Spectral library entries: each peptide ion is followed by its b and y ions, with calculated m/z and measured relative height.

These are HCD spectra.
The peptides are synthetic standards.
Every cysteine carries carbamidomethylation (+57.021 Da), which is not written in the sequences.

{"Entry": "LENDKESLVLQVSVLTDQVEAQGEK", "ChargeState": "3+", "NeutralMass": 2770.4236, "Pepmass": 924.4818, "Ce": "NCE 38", "mz": [147.113, 243.134, 276.155, 331.161, 333.177, 357.177, 408.690, 461.235, 465.232, 472.204, 514.767, 532.273, 571.309, 600.299, 635.338, 661.315, 684.872, 728.388, 729.341, 760.384, 816.373, 888.442, 929.457, 1003.469, 1028.526, 1104.517, 1141.610, 1217.601, 1269.668, 1316.669, 1403.701, 1502.770], "intensity": [26.1, 41.1, 10.3, 2.4, 71.6, 15.3, 3.5, 53.6, 13.0, 27.9, 21.1, 98.7, 7.5, 20.8, 13.4, 82.7, 5.8, 3.6, 25.1, 39.3, 28.2, 27.5, 71.1, 37.8, 100.0, 57.2, 36.8, 43.7, 10.2, 10.0, 19.6, 5.2], "ann": ["y1", "b2", "y2", "y6^2+", "y3", "b3", "b7^2+", "y4", "b8^2+", "b4", "b9^2+", "y5", "b10^2+", "b5", "b11^2+", "y6", "b12^2+", "b13^2+", "b6", "y7", "b7", "y8", "b8", "y9", "b9", "y10", "b10", "y11", "b11", "y12", "y13", "y14"]}

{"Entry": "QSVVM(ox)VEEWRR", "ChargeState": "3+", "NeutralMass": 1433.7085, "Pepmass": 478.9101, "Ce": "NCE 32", "mz": [175.119, 216.098, 259.153, 315.166, 323.675, 388.196, 437.730, 511.248, 517.299, 560.782, 610.316, 630.806, 646.342, 653.832, 775.385], "intensity": [42.8, 7.4, 30.7, 3.0, 20.9, 14.5, 65.8, 100.0, 7.1, 98.4, 36.0, 6.1, 6.2, 19.3, 4.6], "ann": ["y1", "b2", "y3^2+", "b3", "y4^2+", "y5^2+", "y6^2+", "y7^2+", "y3", "y8^2+", "y9^2+", "b10^2+", "y4", "y10^2+", "y5"]}

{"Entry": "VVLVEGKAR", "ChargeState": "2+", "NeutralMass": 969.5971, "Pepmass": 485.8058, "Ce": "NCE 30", "mz": [175.119, 199.144, 246.156, 280.661, 312.228, 330.195, 374.251, 386.737, 411.297, 431.272, 436.272, 560.315, 659.383, 772.468, 871.536], "intensity": [21.7, 54.6, 2.5, 3.3, 24.4, 10.1, 0.6, 47.9, 2.6, 25.7, 16.3, 61.7, 57.6, 100.0, 5.9], "ann": ["y1", "b2", "y2", "y5^2+", "b3", "y6^2+", "y3", "y7^2+", "b4", "y4", "y8^2+", "y5", "y6", "y7", "y8"]}

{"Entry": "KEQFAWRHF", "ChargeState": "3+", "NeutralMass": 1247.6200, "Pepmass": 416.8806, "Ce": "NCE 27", "mz": [166.086, 258.145, 303.145, 323.166, 358.685, 386.203, 432.219, 459.246, 473.748, 496.248, 533.272, 542.278, 560.770, 604.309, 645.326, 716.363, 790.388, 863.431, 946.489], "intensity": [53.1, 2.6, 17.1, 14.3, 13.4, 19.1, 13.9, 41.9, 9.1, 16.8, 23.8, 39.2, 70.7, 5.9, 100.0, 52.4, 2.0, 37.1, 5.6], "ann": ["y1", "b2", "y2", "y4^2+", "y5^2+", "b3", "y6^2+", "y3", "b7^2+", "y7^2+", "b4", "b8^2+", "y8^2+", "b5", "y4", "y5", "b6", "y6", "b7"]}